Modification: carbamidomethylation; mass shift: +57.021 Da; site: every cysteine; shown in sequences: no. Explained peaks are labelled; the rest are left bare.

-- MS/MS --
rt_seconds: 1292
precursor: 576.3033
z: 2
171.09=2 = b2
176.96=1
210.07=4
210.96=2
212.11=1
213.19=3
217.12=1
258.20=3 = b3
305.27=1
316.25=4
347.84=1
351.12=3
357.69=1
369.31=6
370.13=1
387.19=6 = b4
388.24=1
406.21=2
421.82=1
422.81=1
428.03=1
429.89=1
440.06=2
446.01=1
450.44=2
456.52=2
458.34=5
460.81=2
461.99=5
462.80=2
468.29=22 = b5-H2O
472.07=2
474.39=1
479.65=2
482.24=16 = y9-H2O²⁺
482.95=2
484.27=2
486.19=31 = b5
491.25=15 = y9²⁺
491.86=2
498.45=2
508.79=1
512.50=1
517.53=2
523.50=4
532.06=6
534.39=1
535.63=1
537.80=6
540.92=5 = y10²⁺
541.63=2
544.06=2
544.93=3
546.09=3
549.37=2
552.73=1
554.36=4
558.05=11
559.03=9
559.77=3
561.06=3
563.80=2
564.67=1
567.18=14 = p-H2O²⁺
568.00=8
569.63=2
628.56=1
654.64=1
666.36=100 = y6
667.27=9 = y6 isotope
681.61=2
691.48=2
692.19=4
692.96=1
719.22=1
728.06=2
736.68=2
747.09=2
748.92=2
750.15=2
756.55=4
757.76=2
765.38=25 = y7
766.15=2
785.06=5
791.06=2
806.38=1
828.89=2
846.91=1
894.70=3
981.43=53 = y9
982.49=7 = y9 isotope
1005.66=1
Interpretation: AVSEVPYTGTK, probability 0.99
Mods: none; Formula: C51H82N12O18; Mass error: +4.4 ppm; Matched intensity: 61%; Order taken from the database: P6-K11

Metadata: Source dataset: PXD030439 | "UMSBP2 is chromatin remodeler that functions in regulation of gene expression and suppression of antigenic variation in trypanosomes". Sampled organism(s): Trypanosoma brucei. The sample: material: cell lysate; treatment: affinity pull-down with TbUMSBP2 bait; extract: high-salt eluate, SDS-PAGE gel band, tryptic digest. Enzymatic digestion was performed using trypsin. Instrument: LTQ Orbitrap (fragmentation by CID). Low-resolution MS/MS; allow 0.5 m/z on fragment masses.